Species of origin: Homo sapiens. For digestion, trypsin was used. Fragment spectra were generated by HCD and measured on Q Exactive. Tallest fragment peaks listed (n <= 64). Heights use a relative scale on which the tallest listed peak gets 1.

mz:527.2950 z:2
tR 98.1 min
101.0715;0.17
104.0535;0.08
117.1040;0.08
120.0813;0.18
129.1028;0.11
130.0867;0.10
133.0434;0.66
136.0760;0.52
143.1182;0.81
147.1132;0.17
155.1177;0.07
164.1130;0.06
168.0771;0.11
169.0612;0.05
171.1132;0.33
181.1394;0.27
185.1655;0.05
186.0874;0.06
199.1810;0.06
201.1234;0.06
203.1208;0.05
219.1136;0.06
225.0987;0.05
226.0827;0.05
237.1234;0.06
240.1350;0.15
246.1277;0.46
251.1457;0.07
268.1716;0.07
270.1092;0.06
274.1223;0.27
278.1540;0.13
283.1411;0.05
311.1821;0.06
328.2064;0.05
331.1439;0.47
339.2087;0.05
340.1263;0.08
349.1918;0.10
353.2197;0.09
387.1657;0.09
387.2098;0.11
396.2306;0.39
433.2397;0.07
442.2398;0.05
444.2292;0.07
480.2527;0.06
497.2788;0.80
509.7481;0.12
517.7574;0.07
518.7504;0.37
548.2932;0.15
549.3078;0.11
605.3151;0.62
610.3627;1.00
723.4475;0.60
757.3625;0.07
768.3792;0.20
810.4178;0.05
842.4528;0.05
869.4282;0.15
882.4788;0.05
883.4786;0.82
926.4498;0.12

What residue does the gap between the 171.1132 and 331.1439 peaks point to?
That is a gap of 160.0307, so it matches cysteine (C) with carbamidomethylation (residue mass 160.0306).

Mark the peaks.
181.1394 (y1), 268.1716 (y2), 339.2087 (y3), 396.2306 (y4), 497.2788 (y5), 610.3627 (y6), 723.4475 (y7), 883.4786 (y8), 442.2398 (y8²⁺), 171.1132 (b2), 331.1439 (b3), 444.2292 (b4), 164.1130 (y1-NH3), 251.1457 (y2-NH3), 480.2527 (y5-NH3), 240.1350 (y5-H2O²⁺), 353.2197 (y7-H2O²⁺), 433.2397 (y8-H2O²⁺), 143.1182 (a2), 246.1277 (internal-C(cam)L-CO), 274.1223 (internal-C(cam)L), 387.2098 (internal-C(cam)LL), 133.0434 (imm. C(cam))

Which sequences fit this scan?
AVC(cam)LLTGASR(+6)
P(correct): 0.99

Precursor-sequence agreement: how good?
The error is +1.0 ppm relative to the theoretical m/z of 527.2945.

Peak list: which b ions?
b2, b3 and b4.

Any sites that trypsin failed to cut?
No missed sites.